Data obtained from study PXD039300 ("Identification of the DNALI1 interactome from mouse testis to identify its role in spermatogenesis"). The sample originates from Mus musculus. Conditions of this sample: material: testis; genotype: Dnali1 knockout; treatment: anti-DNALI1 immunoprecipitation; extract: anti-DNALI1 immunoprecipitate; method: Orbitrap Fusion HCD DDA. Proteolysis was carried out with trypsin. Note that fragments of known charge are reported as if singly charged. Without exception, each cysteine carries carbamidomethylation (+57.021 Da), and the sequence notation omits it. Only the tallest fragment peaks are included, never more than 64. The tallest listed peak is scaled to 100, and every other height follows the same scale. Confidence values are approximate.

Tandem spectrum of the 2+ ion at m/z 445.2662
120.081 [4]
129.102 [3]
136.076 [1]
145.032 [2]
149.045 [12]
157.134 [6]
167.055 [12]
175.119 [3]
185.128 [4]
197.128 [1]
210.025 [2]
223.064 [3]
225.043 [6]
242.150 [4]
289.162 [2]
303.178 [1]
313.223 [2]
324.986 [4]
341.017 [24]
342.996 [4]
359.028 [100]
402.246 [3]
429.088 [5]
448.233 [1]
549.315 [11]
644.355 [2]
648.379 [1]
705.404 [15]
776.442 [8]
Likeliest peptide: LAGVFLGGR
Certainty: 0.99
Close rivals: none found
Modifications: none; Monoisotopic mass: 888.5181 Da; Precursor mass error: -0.3 ppm; Bonds covered: 7 of 8; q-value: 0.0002; Protein match: Testis-expressed protein 30 (Tex30, Q3TUU5); Location: 93-101; Organism: Mus musculus; Observed mass: 888.518 Da; Order taken from the database: none
What each peak is: F immonium 120.081 | a2+ 157.134 | y1+ 175.119 | b2+ 185.128 | b3+ 242.150 | y3+ 289.162 | y4+ 402.246 | y5+ 549.315 | y6+ 648.379 | y7+ 705.404 | y8+ 776.442